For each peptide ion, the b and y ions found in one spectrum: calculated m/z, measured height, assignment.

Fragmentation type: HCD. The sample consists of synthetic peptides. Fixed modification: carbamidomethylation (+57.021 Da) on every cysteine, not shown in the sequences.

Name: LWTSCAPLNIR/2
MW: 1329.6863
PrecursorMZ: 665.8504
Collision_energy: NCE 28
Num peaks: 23
175.119 5 y1
288.203 3 y2
300.171 52 b2
306.695 1 y5²⁺
401.218 10 b3
402.246 3 y3
422.229 4 y7²⁺
465.745 2 y8²⁺
488.250 1 b4
515.330 1 y4
516.269 4 y9²⁺
609.308 8 y10²⁺
612.383 45 y5
683.420 27 y6
719.318 3 b6
816.371 1 b7
843.451 25 y7
929.455 1 b8
930.483 43 y8
1031.530 100 y9
1043.498 1 b9
1156.582 1 b10
1217.609 1 y10

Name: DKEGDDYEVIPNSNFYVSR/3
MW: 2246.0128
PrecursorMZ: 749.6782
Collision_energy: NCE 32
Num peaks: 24
175.119 6 y1
244.129 3 b2
262.151 7 y2
361.219 8 y3
373.172 3 b3
430.193 2 b4
476.680 4 b8²⁺
524.283 16 y4
542.265 44 y9²⁺
545.220 6 b5
598.807 4 y10²⁺
660.247 9 b6
671.351 10 y5
785.394 8 y6
823.310 7 b7
872.426 22 y7
952.353 34 b8
986.469 19 y8
1051.422 33 b9
1066.500 11 y18²⁺
1083.522 100 y9
1164.505 10 b10
1196.606 4 y10
1295.674 1 y11

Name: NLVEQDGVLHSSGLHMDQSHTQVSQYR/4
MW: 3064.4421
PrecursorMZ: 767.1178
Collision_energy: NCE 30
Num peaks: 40
175.119 6 y1
228.134 55 b2
327.203 34 b3
338.182 2 y2
456.245 1 b4
509.757 8 y8²⁺
539.579 2 y13³⁺
553.273 15 y4
617.302 6 y10²⁺
652.341 8 y5
654.302 2 y17³⁺
654.311 2 b18³⁺
674.816 5 y11²⁺
699.989 11 y18³⁺
737.684 11 y19³⁺
740.336 9 y12²⁺
780.400 12 y6
789.713 33 y21³⁺
808.865 15 y13²⁺
828.056 20 y22³⁺
865.407 30 y14²⁺
870.742 19 y23³⁺
881.448 19 y7
893.918 5 y15²⁺
913.756 76 y24³⁺
937.434 15 y16²⁺
946.779 100 y25³⁺
980.950 42 y17²⁺
980.963 42 b18²⁺
1018.506 10 y8
1049.480 43 y18²⁺
1105.538 9 y9
1105.564 9 b10
1106.022 30 y19²⁺
1184.067 7 y21²⁺
1233.597 8 y10
1241.580 8 y22²⁺
1305.609 4 y23²⁺
1348.624 6 y11
1479.665 2 y12

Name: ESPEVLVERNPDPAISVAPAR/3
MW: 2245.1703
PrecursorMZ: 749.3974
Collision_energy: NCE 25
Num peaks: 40
175.119 2 y1
217.082 9 b2
257.161 1 y5²⁺
300.677 1 y6²⁺
314.135 3 b3
343.209 15 y3
357.219 4 y7²⁺
414.246 32 y4
441.264 85 y9²⁺
443.177 12 b4
513.314 25 y5
520.275 1 b9²⁺
542.246 21 b5
547.304 16 y11²⁺
577.296 4 b10²⁺
600.346 88 y6
604.325 3 y12²⁺
655.330 13 b6
682.376 20 y13²⁺
683.336 13 b12²⁺
713.430 37 y7
731.862 2 b13²⁺
746.897 58 y14²⁺
754.398 8 b7
767.381 10 b14²⁺
784.468 12 y8
796.431 76 y15²⁺
823.923 2 b15²⁺
852.973 99 y16²⁺
867.439 2 b16²⁺
881.520 100 y9
902.507 33 y17²⁺
967.029 9 y18²⁺
996.547 4 y10
1015.555 27 y19²⁺
1039.542 3 b9
1093.600 6 y11
1153.585 8 b10
1207.643 1 y12
1365.664 18 b12

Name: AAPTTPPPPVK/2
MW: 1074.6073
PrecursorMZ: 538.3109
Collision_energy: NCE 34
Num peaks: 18
143.081 5 b2
147.113 6 y1
240.134 1 b3
246.181 1 y2
269.173 2 y5²⁺
317.700 13 y6²⁺
341.182 1 b4
343.234 5 y3
368.224 4 y7²⁺
440.287 23 y4
442.230 2 b5
467.274 32 y9²⁺
502.792 1 y10²⁺
537.340 36 y5
634.392 100 y6
735.440 32 y7
836.488 20 y8
933.540 11 y9

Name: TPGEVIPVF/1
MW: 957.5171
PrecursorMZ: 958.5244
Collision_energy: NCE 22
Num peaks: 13
199.108 1 b2
256.129 1 b3
265.155 1 y2
362.207 13 y3
385.172 2 b4
475.292 7 y4
484.240 13 b5
574.360 1 y5
597.324 100 b6
694.377 2 b7
760.424 1 y7
793.445 11 b8
857.477 1 y8

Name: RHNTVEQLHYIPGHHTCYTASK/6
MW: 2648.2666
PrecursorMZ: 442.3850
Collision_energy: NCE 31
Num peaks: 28
147.113 100 y1
147.587 9 b2²⁺
204.609 17 b3²⁺
234.145 72 y2
255.133 46 b4²⁺
294.167 24 b2
305.182 79 y3
369.188 10 b6²⁺
372.528 18 b9³⁺
406.230 54 y4
426.883 38 b10³⁺
433.217 40 b7²⁺
489.759 14 b8²⁺
509.258 32 b4
512.242 10 y13³⁺
558.289 58 b9²⁺
569.293 19 y5
607.308 28 b15³⁺
639.821 29 b10²⁺
640.991 16 b16³⁺
694.334 7 b17³⁺
696.363 27 b11²⁺
714.346 8 y18³⁺
737.369 14 b6
773.400 18 b13²⁺
841.929 11 b14²⁺
865.427 11 b7
978.512 14 b8

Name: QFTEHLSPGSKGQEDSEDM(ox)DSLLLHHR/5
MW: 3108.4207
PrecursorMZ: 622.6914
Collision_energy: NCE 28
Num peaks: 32
175.119 18 y1
225.122 6 y3²⁺
276.134 4 b2
281.664 5 y4²⁺
312.178 19 y2
322.145 4 b5²⁺
338.206 6 y5²⁺
378.687 5 b6²⁺
394.748 3 y6²⁺
418.208 8 y10³⁺
422.203 4 b7²⁺
438.264 17 y7²⁺
449.237 34 y3
490.233 4 y12³⁺
495.778 12 y8²⁺
562.321 26 y4
569.295 21 y9²⁺
614.276 16 y15³⁺
626.809 27 y10²⁺
643.283 7 b5
675.405 22 y5
691.330 17 y11²⁺
699.344 4 b13²⁺
723.999 16 y19³⁺
734.846 14 y12²⁺
756.350 100 y20³⁺
785.361 41 y21³⁺
788.489 8 y6
792.360 9 y13²⁺
821.379 7 b15²⁺
856.881 7 y14²⁺
949.421 8 y16²⁺

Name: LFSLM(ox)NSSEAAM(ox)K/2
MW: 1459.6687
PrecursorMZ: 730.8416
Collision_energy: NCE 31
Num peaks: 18
147.113 53 y1
261.160 100 b2
294.148 41 y2
348.192 85 b3
365.185 42 y3
436.222 48 y4
500.707 42 y9²⁺
557.249 26 y10²⁺
565.265 24 y5
600.765 11 y11²⁺
652.297 46 y6
674.300 12 y12²⁺
722.354 35 b6
739.329 49 y7
853.372 87 y8
1000.407 81 y9
1113.491 14 y10
1200.524 65 y11

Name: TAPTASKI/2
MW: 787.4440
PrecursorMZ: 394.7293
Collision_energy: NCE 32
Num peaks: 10
132.102 18 y1
173.092 38 b2
260.197 26 y2
270.145 17 b3
308.687 100 y6²⁺
329.182 5 b7²⁺
347.229 23 y3
418.266 32 y4
519.314 60 y5
616.366 49 y6

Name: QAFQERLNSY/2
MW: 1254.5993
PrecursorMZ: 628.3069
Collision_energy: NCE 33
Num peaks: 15
182.081 17 y1
200.103 17 b2
269.113 24 y2
347.171 14 b3
383.156 2 y3
528.759 9 y8²⁺
537.770 13 b9²⁺
652.341 17 y5
760.374 4 b6
781.384 37 y6
873.458 6 b7
909.442 47 y7
987.501 7 b8
1056.511 100 y8
1127.548 22 y9

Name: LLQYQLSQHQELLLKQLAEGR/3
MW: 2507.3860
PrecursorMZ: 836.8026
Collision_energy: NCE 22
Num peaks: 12
227.175 11 b2
232.140 7 y2
355.234 15 b3
432.220 7 y4
518.297 7 b4
673.363 100 y6
767.939 10 y13²⁺
875.484 21 y15²⁺
932.026 10 y16²⁺
996.055 13 y17²⁺
1077.587 20 y18²⁺
1141.616 16 y19²⁺